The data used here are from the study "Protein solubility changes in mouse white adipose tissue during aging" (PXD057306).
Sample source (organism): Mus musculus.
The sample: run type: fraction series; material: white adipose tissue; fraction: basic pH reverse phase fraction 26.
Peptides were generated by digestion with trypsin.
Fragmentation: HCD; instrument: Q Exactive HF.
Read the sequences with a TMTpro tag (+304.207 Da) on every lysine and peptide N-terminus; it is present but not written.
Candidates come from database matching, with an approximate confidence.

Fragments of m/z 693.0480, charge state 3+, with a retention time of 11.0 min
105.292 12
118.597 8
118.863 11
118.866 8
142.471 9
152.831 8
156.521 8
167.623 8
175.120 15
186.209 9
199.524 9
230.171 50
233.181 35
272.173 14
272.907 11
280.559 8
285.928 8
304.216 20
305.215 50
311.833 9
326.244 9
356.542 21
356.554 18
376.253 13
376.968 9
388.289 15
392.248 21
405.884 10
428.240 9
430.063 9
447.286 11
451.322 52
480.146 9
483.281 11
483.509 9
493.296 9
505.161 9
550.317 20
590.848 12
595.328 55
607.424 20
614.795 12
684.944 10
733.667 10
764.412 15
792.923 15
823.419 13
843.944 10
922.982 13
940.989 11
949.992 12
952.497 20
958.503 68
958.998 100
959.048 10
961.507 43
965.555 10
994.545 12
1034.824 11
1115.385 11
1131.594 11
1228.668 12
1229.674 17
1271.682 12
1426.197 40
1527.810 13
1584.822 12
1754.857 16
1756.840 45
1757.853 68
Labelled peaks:
- y1, 451.32
- y2, 607.42
- y2 2+, 304.22
- y12, 1527.81
- y12 2+, 764.41
- y13 2+, 792.92
- b1, 392.25
- b2, 493.30
- b3, 550.32
- whole tag, 305.22
First choice: STGPGTGTGTAYDRK
Posterior probability: 90%
Modifications: only the fixed ones
Chemical formula: C76[13C]14H147N21[15N]4O30
Intensity explained: 18%
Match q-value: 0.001
Protein match: Claudin-3 (Cldn3, Q9Z0G9)
Residues: 202-216
Species: Mus musculus
Neutral mass: 2076.122 Da